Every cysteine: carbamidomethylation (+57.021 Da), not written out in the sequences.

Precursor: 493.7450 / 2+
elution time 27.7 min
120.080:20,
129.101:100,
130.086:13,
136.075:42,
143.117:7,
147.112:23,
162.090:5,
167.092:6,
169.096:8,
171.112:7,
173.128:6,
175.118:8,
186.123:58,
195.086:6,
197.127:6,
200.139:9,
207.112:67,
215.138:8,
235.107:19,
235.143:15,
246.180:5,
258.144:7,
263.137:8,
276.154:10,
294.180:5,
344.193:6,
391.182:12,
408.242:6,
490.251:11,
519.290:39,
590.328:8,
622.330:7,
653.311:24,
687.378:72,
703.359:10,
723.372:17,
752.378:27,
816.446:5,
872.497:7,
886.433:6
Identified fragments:
147.11,y1 +K
276.15,y2 +E
391.18,y3 +D
490.25,y4 +V
653.31,y5 +Y
752.38,y6 +V
235.11,b2 +SF
129.10,y1-18
130.09,y1-17
258.14,y2-18
207.11,a2
120.08,Imm-F
136.08,Imm-Y
Leading candidate: SFVYVDEK - very high
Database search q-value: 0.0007
From protein: Eukaryotic translation initiation factor 5B (iffb-1, G5EGT7)
Residues: 322-329
Organism: Caenorhabditis elegans
Order taken from the database: S1-F2

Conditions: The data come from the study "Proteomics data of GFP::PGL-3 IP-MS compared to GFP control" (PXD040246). The sample was prepared from Caenorhabditis elegans. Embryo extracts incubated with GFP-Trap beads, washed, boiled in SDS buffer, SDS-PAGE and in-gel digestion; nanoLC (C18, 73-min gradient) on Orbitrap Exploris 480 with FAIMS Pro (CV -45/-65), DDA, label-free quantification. Sample details: material: embryos; treatment: heat stress (26 °C); extract: GFP-Trap immunoprecipitation. Enzyme: trypsin. Note that the data were acquired on Orbitrap Exploris 480 with HCD fragmentation.